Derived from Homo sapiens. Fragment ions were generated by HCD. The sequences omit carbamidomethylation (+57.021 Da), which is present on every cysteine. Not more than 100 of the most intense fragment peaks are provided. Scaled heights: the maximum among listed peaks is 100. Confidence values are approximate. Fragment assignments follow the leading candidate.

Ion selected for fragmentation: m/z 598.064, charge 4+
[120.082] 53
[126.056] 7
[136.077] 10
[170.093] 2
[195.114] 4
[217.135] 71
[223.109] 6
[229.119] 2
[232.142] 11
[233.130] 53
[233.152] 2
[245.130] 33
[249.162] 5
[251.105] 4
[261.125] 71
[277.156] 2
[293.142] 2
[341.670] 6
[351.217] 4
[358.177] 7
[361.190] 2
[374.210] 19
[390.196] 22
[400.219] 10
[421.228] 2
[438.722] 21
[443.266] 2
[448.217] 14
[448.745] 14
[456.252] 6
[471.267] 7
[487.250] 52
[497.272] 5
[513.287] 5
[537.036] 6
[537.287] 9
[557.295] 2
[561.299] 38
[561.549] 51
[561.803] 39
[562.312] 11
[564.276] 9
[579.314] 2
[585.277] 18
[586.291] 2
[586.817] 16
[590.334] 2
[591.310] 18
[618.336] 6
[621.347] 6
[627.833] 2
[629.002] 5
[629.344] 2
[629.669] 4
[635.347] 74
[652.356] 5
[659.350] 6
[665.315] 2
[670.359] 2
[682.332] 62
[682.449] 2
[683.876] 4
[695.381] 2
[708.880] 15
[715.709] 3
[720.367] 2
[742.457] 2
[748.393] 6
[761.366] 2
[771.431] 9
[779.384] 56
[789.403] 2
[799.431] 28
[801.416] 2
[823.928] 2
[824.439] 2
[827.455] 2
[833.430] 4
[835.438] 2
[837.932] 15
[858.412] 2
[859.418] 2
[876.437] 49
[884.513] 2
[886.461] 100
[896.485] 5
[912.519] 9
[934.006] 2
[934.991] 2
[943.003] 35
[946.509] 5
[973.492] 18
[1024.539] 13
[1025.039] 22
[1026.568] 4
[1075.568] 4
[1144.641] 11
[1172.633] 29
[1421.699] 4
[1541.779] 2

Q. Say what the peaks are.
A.
ion	m/z
imm F	120.082
imm Y	136.077
int PP	195.114
a2	217.135
y2	232.142
int PY-CO	233.130
b2	245.130
int YL-CO	249.162
int PY	261.125
int YL	277.156
y5^2	293.142
y6^2	341.670
int PPR	351.217
int PPY	358.177
y3	361.190
int PYL	374.210
y7^2	390.196
y8^2	438.722
y4	448.217
int PPYL	471.267
y9^2	487.250
y19^4	537.036
y19^4 M+1	537.287
y20^4	561.299
y20^4 M+1	561.549
y20^4 M+2	561.803
y5	585.277
a5	590.334
y16^3	591.310
b5	618.336
y17^3	629.002
b11^2	635.347
int PPRPGF	652.356
y6	682.332
b12^2	708.880
y19^3	715.709
y7-H2O	761.366
y7	779.384
y14^2	789.403
y15^2	837.932
y8-NH3	859.418
y8	876.437
y16^2	886.461
y17-H2O^2	934.006
y17^2	943.003
y9	973.492
y18^2	1024.539
y18^2 M+1	1025.039
y13	1421.699

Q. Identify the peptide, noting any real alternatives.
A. FPPYLPPRPGFFPPPPHSEGR, probability 99%